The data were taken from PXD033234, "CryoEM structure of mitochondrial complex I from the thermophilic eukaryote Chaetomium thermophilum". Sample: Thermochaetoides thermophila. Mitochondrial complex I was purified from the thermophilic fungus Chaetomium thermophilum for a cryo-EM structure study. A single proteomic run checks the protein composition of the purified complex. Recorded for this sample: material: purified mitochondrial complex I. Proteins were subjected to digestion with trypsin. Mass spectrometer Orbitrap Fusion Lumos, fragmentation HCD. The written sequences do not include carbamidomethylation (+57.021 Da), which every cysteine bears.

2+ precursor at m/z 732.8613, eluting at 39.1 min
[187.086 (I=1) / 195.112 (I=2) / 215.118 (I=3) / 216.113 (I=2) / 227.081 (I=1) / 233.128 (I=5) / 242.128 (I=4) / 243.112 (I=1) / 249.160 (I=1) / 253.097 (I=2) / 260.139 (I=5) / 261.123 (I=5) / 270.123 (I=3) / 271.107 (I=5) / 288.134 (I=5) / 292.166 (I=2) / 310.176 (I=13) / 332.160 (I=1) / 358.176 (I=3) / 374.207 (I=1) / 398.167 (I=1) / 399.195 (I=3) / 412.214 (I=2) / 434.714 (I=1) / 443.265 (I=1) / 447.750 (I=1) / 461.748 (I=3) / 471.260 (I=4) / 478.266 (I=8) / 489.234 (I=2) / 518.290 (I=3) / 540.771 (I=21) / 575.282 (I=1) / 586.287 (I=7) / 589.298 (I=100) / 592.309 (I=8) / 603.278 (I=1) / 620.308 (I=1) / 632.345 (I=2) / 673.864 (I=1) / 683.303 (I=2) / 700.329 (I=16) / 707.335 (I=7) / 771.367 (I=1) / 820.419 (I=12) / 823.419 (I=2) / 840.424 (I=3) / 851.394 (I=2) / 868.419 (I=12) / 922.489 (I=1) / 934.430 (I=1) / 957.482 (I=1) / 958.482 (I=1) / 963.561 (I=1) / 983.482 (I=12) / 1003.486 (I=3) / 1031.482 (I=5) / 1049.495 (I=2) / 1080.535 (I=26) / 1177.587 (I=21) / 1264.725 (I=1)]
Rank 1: WTPPYIDNPAYK
Certainty: 0.99
Mods: none
Molecular formula: C71H97N15O19
Calculated mass: 1463.7085 Da
Intensity explained: 79%
Bond coverage: 8 of 11
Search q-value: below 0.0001
Measured neutral mass: 1463.708 Da
Peak annotations: internal PP = 195.112, internal PY-CO = 233.128, a2 = 260.139, internal PY = 261.123, b2-H2O = 270.123, b2 = 288.134, y2-H2O = 292.166, y2 = 310.176, internal PAY = 332.160, internal PPY = 358.176, internal PYI = 374.207, internal DNPA = 398.167, internal PPYI = 471.260, y4 = 478.266, internal PYID = 489.234, y9 2+ = 540.771, y5-NH3 = 575.282, internal PPYID = 586.287, y10 2+ = 589.298, y5 = 592.309, internal PYIDN = 603.278, internal PPYIDN = 700.329, y6 = 707.335, y7 = 820.419, y8 = 983.482, y9 = 1080.535, y10 = 1177.587